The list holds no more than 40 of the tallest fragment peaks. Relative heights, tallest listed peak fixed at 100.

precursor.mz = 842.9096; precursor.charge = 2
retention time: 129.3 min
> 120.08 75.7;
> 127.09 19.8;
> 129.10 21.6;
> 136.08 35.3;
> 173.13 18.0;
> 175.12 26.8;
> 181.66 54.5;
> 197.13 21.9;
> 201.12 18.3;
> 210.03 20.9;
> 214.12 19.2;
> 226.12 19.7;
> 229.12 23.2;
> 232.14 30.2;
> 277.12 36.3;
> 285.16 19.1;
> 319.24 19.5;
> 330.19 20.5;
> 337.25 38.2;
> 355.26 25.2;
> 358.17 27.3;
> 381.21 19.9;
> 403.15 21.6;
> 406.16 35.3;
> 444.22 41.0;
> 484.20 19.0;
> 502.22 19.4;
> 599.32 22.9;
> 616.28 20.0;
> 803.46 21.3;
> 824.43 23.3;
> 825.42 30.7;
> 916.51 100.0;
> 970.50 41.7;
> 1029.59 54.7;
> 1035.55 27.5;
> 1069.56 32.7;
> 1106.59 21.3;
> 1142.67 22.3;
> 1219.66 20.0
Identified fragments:
y3 +SFK: 381.21
y5 +AF: 599.32
y8 +EEI: 970.50
y9 +V: 1069.56
b3 +(-17.03)-QVF: 358.17
y1-H2O: 129.10
y7-NH3: 824.43
internal FEE: 406.16
Imm-F: 120.08
Leading candidate: (-17.03)-QVFEEVEEIAFSFK, 0.90
PTMs: cyclisation to pyroglutamate on the N-terminus
Formula: C80H113N15O25
Theoretical neutral mass: 1683.8032 Da
Bonds covered: 5 of 13
Protein match: Possible integral membrane protein (Rv1779c, O53930)
Taxon: Mycobacterium tuberculosis
Measured neutral mass: 1683.805 Da
Probable co-eluting peptide: AAAAAFGDDPATVEVLIGQMVNLVR (3+, m/z 843.45): y1 175.12, b3 214.12, b4 285.16, y8 916.51, y9 1029.59, y10 1142.67

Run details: Sample species: Mycobacterium tuberculosis H37Rv. The sample was digested using trypsin. The spectra were recorded on Orbitrap Eclipse.